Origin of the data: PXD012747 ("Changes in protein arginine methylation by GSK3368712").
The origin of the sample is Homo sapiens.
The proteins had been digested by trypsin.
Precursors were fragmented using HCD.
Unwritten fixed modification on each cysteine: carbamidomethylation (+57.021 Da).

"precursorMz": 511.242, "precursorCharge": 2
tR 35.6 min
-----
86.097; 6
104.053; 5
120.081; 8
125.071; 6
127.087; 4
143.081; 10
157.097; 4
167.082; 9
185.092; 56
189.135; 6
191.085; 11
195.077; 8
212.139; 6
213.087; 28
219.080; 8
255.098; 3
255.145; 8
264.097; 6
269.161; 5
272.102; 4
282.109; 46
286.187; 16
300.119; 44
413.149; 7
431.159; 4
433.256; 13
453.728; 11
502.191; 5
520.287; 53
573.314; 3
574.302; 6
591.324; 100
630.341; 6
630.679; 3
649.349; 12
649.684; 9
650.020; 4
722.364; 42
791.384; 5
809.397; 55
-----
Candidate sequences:
* DPSMASFPR[Methyl]: 99%
PTMs: methylation on R9
Formula: C44H68N12O14S
Intensity explained: 85%
Bond coverage: 8 of 8
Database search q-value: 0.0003
Protein match: Decreased expression in renal and prostate cancer protein (DERPC, P0CG12)
Residues: 92-100
Stretches of unproven order: none
Annotated peaks:
- y5, 591.324
- a2, 185.092
- y7, 809.397
- y4, 520.287
- b3-H2O, 282.109
- b3, 300.119
- y6, 722.364
- b2, 213.087
- y2, 286.187
- y3, 433.256
- int SM-CO, 191.085
- y8++, 453.728
- immonium F, 120.081
- b2-H2O, 195.077
- int SM, 219.080
- b4-H2O, 413.149
- y1, 189.135
- y5-NH3, 574.302
- y2-NH3, 269.161
- immonium M, 104.053
- b5, 502.191
- y7-H2O, 791.384
- b4, 431.159
- y5-H2O, 573.314